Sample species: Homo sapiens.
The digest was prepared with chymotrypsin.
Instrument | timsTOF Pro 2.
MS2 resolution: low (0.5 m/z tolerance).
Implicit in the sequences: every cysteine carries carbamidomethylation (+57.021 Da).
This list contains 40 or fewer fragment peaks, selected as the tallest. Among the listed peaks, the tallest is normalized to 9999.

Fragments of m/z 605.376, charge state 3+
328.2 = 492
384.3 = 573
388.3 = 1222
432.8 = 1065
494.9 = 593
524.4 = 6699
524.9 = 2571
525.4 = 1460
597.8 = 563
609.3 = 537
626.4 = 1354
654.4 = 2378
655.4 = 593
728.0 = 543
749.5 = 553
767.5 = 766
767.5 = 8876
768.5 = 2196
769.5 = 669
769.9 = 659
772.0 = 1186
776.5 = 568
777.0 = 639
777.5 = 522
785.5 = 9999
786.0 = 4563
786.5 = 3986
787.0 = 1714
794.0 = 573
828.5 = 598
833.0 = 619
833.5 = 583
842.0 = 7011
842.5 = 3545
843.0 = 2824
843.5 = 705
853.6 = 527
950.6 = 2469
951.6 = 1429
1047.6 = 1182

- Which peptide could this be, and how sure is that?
  EVVRGLLPPLRIPELL
Est. probability: 0.99

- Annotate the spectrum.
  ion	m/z
b(14)++	785.5
b(7)	767.5
b(15)++	842.0
y(9)++	524.4
y(8)	950.6
b(6)	654.4
b(7) M+1	768.5
y(8) M+1	951.6
a(6)	626.4
y(9)	1047.6
b(8)++	432.8
b(15)-H2O++	833.0
b(6) M+1	655.4
b(7)++	384.3
b(14)-H2O++	776.5
b(7)-H2O	749.5
y(7)	853.6
b(3)	328.2

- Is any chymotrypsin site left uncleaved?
  The number of missed sites is 3: after L6, L10 and L15.

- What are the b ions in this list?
  b3, b6, b7, b8, b14 and b15.

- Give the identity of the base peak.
  The signal at m/z 785.5 corresponds to b(14)++, namely the first 14 residues (EVVRGLLPPLRIPE), charge 2+.